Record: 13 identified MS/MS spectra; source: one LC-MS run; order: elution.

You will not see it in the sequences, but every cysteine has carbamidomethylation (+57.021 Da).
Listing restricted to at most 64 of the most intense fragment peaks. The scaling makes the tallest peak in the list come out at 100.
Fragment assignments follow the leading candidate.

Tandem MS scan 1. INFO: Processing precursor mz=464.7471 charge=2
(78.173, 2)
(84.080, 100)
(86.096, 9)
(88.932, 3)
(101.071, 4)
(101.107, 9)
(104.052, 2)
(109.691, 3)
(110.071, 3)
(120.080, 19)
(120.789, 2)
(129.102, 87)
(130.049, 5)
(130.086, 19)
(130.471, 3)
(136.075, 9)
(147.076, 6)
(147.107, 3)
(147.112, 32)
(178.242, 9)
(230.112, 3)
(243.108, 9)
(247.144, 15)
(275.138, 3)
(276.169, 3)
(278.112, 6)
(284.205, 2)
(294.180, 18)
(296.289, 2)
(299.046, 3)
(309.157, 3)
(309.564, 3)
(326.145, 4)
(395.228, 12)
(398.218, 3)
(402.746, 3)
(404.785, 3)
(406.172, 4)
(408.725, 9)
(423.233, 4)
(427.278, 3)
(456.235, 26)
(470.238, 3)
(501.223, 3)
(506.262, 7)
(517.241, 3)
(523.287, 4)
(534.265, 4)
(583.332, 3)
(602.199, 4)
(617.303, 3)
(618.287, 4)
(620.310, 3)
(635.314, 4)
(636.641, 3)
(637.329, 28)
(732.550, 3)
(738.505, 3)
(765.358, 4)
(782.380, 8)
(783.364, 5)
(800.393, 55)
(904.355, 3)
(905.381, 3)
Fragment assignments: imm(K-NH3) (84.080), y1-H2O (129.102), y6 (800.393), y1 (147.112), y5 (637.329), p-NH3^2 (456.235), y1-NH3 (130.086), imm(F) (120.080), y2 (294.180), y3 (395.228), a1 (101.107), imm(Y) (136.075), int. NQ (243.108), b6 (782.380), y4-NH3 (506.262), int. YN (278.112), y6-NH3 (783.364), b4 (534.265), int. YNQ (406.172), y4 (523.287), imm(Q) (101.071), b5-NH3 (618.287), b5 (635.314), b6-NH3 (765.358), b4-NH3 (517.241), b5-H2O (617.303), int. QT (230.112), b2-NH3 (275.138), y2-H2O (276.169), b5-H2O^2 (309.157)
Best hit: KYNQTFK (prob. 0.99)

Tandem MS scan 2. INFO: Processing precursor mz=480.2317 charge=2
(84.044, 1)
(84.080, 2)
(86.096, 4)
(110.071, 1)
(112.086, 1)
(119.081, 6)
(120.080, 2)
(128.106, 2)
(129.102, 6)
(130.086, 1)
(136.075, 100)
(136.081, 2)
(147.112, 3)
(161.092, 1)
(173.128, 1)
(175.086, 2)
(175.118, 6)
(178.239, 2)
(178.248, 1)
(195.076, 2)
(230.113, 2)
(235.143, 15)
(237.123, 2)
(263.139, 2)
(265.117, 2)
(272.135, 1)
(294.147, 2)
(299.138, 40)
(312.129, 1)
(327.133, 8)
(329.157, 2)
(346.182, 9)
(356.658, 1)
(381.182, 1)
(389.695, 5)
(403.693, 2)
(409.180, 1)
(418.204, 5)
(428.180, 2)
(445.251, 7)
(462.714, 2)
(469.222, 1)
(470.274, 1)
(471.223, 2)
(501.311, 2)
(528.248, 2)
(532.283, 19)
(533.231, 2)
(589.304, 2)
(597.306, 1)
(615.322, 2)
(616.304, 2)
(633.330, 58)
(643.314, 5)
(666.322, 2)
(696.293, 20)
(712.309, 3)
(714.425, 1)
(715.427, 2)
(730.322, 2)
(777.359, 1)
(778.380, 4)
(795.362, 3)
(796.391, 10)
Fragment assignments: imm(Y) (136.075), y6 (633.330), a2 (299.138), y5 (532.283), y7 (796.391), y3 (346.182), b2 (327.133), y4 (445.251), y1 (175.118), y7-H2O^2 (389.695), y7-H2O (778.380), y6-H2O (615.322), int. YT (265.117), y3-NH3 (329.157), b3 (428.180), p-H2O^2 (471.223), y6-NH3 (616.304), int. YT-CO (237.123), y2-NH3 (272.135), imm(R-NH3) (112.086)
Best hit: YYTSVGNR (prob. 0.99)
Further peaks fit a co-eluting peptide: YVYDNER [z=2] - b2 (263.139), y3 (418.204), y4 (533.231), y5 (696.293), y6 (795.362)

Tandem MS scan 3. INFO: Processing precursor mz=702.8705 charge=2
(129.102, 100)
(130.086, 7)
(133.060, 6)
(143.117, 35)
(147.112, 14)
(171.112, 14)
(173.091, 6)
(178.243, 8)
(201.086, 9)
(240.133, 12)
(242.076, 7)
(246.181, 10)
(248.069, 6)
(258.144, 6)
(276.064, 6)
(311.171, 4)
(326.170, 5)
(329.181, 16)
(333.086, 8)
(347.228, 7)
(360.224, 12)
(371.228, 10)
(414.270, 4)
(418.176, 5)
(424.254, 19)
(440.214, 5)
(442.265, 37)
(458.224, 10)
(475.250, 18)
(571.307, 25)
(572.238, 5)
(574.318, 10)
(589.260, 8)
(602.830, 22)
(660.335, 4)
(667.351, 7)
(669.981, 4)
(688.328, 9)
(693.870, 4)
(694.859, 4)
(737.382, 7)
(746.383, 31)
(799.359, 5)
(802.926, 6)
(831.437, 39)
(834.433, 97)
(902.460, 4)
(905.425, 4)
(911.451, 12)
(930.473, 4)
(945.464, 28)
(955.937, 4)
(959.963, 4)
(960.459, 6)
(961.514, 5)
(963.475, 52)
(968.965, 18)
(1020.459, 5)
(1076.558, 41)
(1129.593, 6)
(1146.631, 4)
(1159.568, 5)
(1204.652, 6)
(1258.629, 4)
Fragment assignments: y1-H2O (129.102), y7 (834.433), y8 (963.475), y9 (1076.558), b4 (442.265), y8-H2O (945.464), b5 (571.307), y10^2 (602.830), b4-H2O (424.254), y4 (475.250), b3 (329.181), y1 (147.112), int. EK-H2O (240.133), y3 (360.224), int. EKI (371.228), y4-NH3 (458.224), y2 (246.181), y5 (574.318), b2 (201.086), int. PYVDNV (688.328), int. PYVDN (589.260), y1-NH3 (130.086), y6 (737.382), y11^2 (667.351), a2 (173.091), y10 (1204.652), int. EK (258.144), b10 (1159.568), b6-NH3^2 (326.170), b3-H2O (311.171), b11 (1258.629), a4 (414.270), p-H2O^2 (693.870)
Best hit: AEKIEPYVDNVK (prob. 0.99)

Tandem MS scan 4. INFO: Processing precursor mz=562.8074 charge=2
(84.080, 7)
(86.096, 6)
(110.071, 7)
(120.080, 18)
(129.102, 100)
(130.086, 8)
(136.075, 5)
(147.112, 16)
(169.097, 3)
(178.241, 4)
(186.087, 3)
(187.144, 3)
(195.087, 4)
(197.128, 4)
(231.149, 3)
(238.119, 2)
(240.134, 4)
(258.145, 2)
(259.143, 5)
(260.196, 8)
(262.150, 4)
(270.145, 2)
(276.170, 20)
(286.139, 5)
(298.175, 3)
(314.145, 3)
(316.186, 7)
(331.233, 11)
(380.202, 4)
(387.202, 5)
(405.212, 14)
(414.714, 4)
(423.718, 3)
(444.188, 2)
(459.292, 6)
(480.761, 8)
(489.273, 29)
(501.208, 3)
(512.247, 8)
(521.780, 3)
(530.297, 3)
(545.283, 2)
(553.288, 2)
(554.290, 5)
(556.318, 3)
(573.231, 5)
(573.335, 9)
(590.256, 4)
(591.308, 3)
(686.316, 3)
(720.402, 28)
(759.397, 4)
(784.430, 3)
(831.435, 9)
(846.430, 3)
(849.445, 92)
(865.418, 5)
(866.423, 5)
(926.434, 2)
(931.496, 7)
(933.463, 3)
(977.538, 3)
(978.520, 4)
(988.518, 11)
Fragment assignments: y1-H2O (129.102), y8 (849.445), y9^2 (489.273), y7 (720.402), b2 (276.170), imm(F) (120.080), y1 (147.112), b3 (405.212), y3 (331.233), y6 (573.335), y8-H2O (831.435), y2 (260.196), y9-NH3^2 (480.761), y1-NH3 (130.086), imm(K-NH3) (84.080), y5 (459.292), imm(L/I) (86.096), p-NH3^2 (554.290), b3-H2O (387.202), b2-NH3 (259.143), b8 isotope (866.423), b8 (865.418), int. KE-H2O (240.134), y9 (977.538), int. NGAA (314.145), int. KE (258.145)
Best hit: FKEFNGAALK (prob. 0.99)

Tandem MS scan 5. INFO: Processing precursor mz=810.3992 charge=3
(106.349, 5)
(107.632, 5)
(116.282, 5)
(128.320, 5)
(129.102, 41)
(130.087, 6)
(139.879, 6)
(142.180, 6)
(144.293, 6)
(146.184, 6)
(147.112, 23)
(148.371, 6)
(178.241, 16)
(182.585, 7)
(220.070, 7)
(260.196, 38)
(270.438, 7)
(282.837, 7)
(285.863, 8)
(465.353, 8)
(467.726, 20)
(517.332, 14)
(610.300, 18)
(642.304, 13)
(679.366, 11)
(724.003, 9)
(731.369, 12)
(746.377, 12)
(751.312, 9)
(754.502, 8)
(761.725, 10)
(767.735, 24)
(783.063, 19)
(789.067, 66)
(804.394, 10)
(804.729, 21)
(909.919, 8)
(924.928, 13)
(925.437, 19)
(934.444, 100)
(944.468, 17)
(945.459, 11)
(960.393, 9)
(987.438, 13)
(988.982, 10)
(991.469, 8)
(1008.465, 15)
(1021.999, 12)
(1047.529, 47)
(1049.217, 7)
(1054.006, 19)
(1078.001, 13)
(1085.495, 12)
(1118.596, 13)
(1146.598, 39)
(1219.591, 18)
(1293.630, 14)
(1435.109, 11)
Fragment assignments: b8 (934.444), p-CH4SO^3 (789.067), b9 (1047.529), y1-H2O (129.102), b10 (1146.598), y2 (260.196), y1 (147.112), p-NH3^3 (804.729), b8^2 (467.726), y10-CH4SO (1219.591), y10-CH4SO^2 (610.300), y8-CH4SO (944.468), y8 (1008.465), b11 (1293.630), y4 (517.332), a10 (1118.596), y10^2 (642.304), b18^2 (1085.495), p-H2O^3 (804.394), y1-NH3 (130.087)
Best hit: RPGLMYTDLVM[Oxidation]KDM[Oxidation]NDKEIK (prob. 0.90)

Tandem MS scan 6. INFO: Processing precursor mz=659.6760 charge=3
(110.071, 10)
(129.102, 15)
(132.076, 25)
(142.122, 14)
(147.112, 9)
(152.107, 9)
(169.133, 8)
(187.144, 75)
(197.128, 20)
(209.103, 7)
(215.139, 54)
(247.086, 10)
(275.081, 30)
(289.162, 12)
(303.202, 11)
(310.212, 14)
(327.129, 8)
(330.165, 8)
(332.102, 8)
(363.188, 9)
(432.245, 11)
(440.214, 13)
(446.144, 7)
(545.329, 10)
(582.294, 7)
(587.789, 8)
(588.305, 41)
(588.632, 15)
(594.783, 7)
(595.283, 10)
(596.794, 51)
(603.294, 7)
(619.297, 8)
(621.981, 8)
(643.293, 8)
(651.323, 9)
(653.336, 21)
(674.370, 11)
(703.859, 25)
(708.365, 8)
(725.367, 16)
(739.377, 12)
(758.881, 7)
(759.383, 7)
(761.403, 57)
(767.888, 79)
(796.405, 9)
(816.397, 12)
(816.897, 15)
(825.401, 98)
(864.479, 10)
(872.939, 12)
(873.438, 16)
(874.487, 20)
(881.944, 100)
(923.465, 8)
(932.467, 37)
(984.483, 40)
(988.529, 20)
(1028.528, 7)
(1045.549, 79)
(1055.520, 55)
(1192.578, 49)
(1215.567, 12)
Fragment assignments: y17^2 (881.944), y16^2 (825.401), y15^2 (767.888), a2 (187.144), y10 (1055.520), b2 (215.139), y11^2 (596.794), y11 (1192.578), y5 (588.305), y9 (984.483), y18^2 (932.467), y13^2 (703.859), y12^2 (653.336), b2-H2O (197.128), y17-NH3^2 (873.438), y6 (725.367), y16-H2O^2 isotope (816.897), b3-H2O (310.212), y17-H2O^2 (872.939), y2 (289.162), y16-H2O^2 (816.397), y14^2 (739.377), imm(H) (110.071), y6^2 (363.188), y7 (796.405), int. TLD (330.165), y18^3 (621.981), y18-H2O^2 (923.465), y11-H2O^2 (587.789), y15-NH3^2 (759.383), y15-H2O^2 (758.881), int. HA (209.103)
Best hit: LTLDGATIHATSAHGLENR (prob. 0.99)

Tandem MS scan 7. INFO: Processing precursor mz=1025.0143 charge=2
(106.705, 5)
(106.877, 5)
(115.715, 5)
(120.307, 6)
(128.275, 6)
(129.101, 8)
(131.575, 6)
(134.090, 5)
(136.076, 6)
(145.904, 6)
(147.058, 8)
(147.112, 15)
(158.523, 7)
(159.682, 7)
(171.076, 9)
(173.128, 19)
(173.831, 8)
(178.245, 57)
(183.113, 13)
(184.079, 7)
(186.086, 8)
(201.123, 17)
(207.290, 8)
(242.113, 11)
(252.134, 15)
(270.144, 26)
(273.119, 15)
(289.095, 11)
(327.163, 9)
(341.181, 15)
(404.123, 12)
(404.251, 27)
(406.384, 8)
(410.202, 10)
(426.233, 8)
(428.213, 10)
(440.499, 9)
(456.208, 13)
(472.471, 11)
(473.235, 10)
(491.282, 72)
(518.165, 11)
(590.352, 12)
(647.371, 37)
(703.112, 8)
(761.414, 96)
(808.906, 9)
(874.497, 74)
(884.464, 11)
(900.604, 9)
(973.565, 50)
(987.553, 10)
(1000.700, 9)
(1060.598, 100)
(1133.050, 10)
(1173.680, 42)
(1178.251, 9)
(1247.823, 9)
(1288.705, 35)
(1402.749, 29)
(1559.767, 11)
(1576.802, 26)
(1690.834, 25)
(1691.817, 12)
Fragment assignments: y11 (1060.598), y8 (761.414), y9 (874.497), y5 (491.282), y10 (973.565), y12 (1173.680), y7 (647.371), y13 (1288.705), y14 (1402.749), y4 (404.251), a2 (173.128), b2 (201.123), y1 (147.112), b2-H2O (183.113), y6 (590.352), y1-H2O (129.101)
Best hit: VTATNCNDLSVINGVSGTVK (prob. 0.99)

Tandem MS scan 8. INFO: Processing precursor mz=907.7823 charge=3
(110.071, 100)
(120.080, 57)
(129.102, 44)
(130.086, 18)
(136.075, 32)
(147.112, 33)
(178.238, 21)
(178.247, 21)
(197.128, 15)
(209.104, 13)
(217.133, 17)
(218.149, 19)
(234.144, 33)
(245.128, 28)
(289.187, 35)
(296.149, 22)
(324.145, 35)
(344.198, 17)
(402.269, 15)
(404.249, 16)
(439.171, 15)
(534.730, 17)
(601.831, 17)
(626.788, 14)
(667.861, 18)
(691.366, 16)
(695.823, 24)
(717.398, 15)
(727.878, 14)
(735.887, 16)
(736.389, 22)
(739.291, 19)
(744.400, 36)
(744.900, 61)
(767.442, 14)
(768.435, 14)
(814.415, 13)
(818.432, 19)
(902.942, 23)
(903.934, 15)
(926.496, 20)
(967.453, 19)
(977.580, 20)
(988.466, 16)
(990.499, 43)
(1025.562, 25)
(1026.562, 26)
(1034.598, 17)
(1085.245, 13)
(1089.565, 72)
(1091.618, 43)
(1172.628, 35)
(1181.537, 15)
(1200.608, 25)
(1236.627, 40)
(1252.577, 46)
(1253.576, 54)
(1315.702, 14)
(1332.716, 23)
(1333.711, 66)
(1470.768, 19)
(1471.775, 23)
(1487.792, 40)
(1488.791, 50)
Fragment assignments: imm(H) (110.071), imm(F) (120.080), b10 isotope (1253.576), b10 (1252.577), y1-H2O (129.102), b2 (324.145), y2 (234.144), y1 (147.112), imm(Y) (136.075), y13 (1332.716), a2 (296.149), b5 (739.291), y1-NH3 (130.086), b8^2 (534.730), int. PFV (344.198), y4 (404.249), b3 (439.171), b9 (1181.537), y13-NH3 (1315.702), b10^2 (626.788)
Best hit: HWDHYVETIAHPFVAEVTANGISK (prob. 0.90)
Further peaks fit a co-eluting peptide: KM[Oxidation]SQLLDSAVFPGNQGGPLEHVIAAK [z=3] - y2 (218.149), y3 (289.187), y4 (402.269), b6 (717.398), y7 (767.442), y9 (977.580), y10 (1034.598), b10 (1089.565), y11 (1091.618), b11 (1236.627), y13 (1333.711), y15 (1487.792)

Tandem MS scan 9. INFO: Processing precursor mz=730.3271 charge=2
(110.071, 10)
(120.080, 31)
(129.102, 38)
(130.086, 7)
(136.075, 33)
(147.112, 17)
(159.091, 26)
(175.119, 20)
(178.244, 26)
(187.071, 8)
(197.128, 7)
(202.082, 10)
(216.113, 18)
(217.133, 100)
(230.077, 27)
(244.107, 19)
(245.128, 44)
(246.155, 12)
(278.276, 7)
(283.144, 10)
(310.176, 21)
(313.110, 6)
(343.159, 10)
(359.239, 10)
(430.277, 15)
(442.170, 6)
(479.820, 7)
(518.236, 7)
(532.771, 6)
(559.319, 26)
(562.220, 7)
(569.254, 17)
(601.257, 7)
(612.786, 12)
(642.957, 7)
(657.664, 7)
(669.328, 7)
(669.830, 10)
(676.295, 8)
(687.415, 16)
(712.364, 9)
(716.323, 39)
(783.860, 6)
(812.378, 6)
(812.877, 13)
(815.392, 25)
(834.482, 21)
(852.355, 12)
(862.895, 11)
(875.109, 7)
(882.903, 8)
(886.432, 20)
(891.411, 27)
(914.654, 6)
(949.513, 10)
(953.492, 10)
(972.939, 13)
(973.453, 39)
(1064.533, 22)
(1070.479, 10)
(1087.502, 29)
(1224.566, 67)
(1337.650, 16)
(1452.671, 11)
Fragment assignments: y9 (973.453), y6 (716.323), y1-H2O (129.102), imm(Y) (136.075), imm(F) (120.080), y10 (1087.502), imm(W) (159.091), y7 (815.392), y2 (310.176), y8 (886.432), y5 (569.254), y1 (147.112), y10-NH3 (1070.479), b2 (187.071), y1-NH3 (130.086)
Best hit: EGWNSAVFSGDYK (prob. 0.99)

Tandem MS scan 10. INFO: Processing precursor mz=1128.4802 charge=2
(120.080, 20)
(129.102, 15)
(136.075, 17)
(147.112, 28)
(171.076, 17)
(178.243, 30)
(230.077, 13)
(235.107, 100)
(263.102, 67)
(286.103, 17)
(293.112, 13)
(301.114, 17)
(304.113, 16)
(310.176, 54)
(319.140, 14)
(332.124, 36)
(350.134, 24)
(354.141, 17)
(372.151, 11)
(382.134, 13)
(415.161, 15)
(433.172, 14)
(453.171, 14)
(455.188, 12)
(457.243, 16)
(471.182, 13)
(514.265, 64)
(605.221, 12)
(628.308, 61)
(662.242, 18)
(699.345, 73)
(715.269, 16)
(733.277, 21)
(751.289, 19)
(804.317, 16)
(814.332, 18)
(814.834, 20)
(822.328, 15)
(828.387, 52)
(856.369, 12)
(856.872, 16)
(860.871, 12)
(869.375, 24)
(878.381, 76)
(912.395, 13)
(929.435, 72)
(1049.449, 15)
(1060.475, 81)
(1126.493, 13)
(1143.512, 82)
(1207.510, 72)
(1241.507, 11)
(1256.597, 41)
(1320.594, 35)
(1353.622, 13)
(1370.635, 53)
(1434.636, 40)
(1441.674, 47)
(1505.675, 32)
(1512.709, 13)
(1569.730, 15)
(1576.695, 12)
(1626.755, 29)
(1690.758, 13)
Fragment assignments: a2 (235.107), y10-CH4SO (1143.512), y9 (1060.475), y6 (699.345), y10 (1207.510), y8 (929.435), b2 (263.102), y4 (514.265), y5 (628.308), y2 (310.176), y12-CH4SO (1370.635), y7 (828.387), y13-CH4SO (1441.674), y11-CH4SO (1256.597), y12 (1434.636), b3-H2O (332.124), y11 (1320.594), y13 (1505.675), y16-CH4SO (1626.755), y1 (147.112), b3 (350.134), b8-H2O (733.277), imm(F) (120.080), b8 (751.289), b7-H2O (662.242), int. DGGA (301.114), int. STD-H2O (286.103), imm(Y) (136.075), b9-H2O (804.317), int. STD (304.113), y3 (457.243), b9 (822.328), y1-H2O (129.102), y15-CH4SO (1569.730), b11 (1049.449), int. NGF (319.140), b4-H2O (433.172), y16 (1690.758), int. DGG (230.077), y14-CH4SO (1512.709), b6-H2O (605.221), int. EANG (372.151)
Best hit: DFSTDGGAANIM[Oxidation]MTEANGFYK (prob. 0.95)

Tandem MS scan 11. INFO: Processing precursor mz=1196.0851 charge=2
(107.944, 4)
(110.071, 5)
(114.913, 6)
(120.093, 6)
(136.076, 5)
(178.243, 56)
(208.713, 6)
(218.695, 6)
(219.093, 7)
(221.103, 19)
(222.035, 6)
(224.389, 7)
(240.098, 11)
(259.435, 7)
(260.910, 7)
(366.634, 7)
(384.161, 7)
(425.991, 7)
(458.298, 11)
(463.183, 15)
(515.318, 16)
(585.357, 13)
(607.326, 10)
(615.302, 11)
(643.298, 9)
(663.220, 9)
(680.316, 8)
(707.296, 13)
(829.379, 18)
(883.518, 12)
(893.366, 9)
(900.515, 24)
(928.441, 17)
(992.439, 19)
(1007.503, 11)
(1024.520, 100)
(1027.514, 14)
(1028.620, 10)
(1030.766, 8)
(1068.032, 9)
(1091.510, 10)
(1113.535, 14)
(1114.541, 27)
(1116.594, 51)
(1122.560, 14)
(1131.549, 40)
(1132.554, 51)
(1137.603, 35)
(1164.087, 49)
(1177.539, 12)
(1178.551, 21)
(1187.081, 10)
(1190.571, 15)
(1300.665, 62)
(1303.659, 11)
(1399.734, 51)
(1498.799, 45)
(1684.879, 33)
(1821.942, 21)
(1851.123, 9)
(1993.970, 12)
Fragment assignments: y9 (1024.520), y11 (1300.665), y12 (1399.734), p-CH4SO^2 (1164.087), y13 (1498.799), y10 (1137.603), y14 (1684.879), y15 (1821.942), b2-CH4SO (221.103), b8 (992.439), b8-CH4SO (928.441), b10-CH4SO (1190.571), y19^2 (1122.560), b9-CH4SO (1027.514), b6 (707.296), y17 (1993.970), b11-CH4SO (1303.659), p-H2O^2 (1187.081), b9 (1091.510), b7 (893.366), b6-CH4SO (643.298), imm(Y) (136.076), imm(H) (110.071)
Best hit: M[Oxidation]HIGDHWVVYIPYQLGYGAR (prob. 0.90)

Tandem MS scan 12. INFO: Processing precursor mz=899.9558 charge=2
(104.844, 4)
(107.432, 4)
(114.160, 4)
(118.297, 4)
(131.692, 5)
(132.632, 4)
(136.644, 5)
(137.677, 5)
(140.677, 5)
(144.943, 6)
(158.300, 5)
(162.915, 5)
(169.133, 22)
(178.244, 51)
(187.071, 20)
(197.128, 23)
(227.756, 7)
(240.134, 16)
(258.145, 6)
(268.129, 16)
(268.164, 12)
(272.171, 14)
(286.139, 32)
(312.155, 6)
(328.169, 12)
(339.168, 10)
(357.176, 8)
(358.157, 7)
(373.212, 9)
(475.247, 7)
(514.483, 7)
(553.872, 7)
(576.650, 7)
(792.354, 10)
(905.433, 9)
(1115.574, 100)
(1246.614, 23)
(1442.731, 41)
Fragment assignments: y10 (1115.574), y13 (1442.731), b3 (286.139), int. PV (197.128), y11 (1246.614), int. PV-CO (169.133), b2 (187.071), b3-H2O (268.129), int. PVM (328.169), int. VAP (268.164), y7 (792.354), b4-H2O (339.168), y8 (905.433), b4 (357.176), a3 (258.145)
Best hit: EGVAPVMPLLNEMEAAK (prob. 0.90)

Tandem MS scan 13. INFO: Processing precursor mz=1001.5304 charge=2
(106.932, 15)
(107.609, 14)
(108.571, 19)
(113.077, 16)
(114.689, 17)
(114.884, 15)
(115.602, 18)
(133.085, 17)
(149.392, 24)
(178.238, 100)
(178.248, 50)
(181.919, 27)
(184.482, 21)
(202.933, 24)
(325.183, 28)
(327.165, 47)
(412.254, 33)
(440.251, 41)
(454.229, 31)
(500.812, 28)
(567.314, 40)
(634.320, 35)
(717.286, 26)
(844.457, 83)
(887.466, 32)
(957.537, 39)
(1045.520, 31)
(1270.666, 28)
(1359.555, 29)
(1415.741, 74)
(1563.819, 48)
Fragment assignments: y7 (844.457), y12 (1415.741), b4 (327.165), b5 (440.251), int. PINEI (567.314), y8 (957.537), y5 (634.320), a5 (412.254), int. PINE (454.229), b10 (1045.520), int. PIN (325.183)
Best hit: TPAGLFTEVELPINEIMK (prob. 0.90)

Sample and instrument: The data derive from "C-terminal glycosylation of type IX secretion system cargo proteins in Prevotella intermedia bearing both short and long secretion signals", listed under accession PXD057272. The sample comes from Prevotella intermedia ATCC 25611 = DSM 20706. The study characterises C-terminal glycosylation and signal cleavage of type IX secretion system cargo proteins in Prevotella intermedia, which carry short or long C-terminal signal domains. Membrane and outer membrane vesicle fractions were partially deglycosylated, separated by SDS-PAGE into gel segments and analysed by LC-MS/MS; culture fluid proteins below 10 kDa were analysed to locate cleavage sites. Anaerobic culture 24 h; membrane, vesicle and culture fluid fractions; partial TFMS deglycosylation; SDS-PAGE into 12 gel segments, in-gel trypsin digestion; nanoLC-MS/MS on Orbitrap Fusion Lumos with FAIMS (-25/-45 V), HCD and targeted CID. The sample: strain: ATCC 25611; medium: brain-heart infusion and tryptic soy broth with hemin, vitamin K and cysteine; time: 24 h growth. Proteins were digested with trypsin. Acquired on Orbitrap Fusion Lumos with HCD.